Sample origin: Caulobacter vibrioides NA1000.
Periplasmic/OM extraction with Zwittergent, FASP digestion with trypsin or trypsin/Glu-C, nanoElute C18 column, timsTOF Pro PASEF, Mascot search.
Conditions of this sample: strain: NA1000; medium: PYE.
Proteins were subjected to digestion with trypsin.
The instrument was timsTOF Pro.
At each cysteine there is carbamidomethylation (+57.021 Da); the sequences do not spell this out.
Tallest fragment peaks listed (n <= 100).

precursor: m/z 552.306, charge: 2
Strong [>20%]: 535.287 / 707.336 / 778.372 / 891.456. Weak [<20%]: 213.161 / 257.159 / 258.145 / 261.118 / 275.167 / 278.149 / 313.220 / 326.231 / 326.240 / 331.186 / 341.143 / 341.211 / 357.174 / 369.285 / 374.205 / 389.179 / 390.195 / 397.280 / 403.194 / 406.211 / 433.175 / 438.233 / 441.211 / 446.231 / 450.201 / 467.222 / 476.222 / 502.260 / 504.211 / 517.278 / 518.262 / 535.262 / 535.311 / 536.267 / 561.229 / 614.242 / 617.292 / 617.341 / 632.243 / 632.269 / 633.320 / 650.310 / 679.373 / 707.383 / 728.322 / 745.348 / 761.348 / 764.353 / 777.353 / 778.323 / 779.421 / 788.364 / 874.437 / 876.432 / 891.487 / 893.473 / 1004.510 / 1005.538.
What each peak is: 891.456 is y8, 535.287 is y4, 778.372 is y7, 707.336 is y6, 389.179 is PYQ internal, 438.233 is y3, 518.262 is y4-NH3, 275.167 is y2, 504.211 is DPYQ internal, 761.348 is y7-NH3, 213.161 is b2, 874.437 is y8-NH3, 446.231 is y8^2, 258.145 is y2-NH3, 397.280 is b4, 326.240 is b3, 650.310 is y5, 517.278 is y4-H2O, 341.143 is AGDP internal, 357.174 is LAGD internal, 257.159 is y2-H2O, 369.285 is a4
Best hit: VILAGDPYQK
Conf.: 99%
Formula: C51H82N12O15 | Explained intensity: 80% | Backbone bonds with an ion: 7 of 9 | Taxon: Caulobacter vibrioides | Neutral mass: 1102.597 Da | Stretches of unproven order: V1-I2, Q9-K10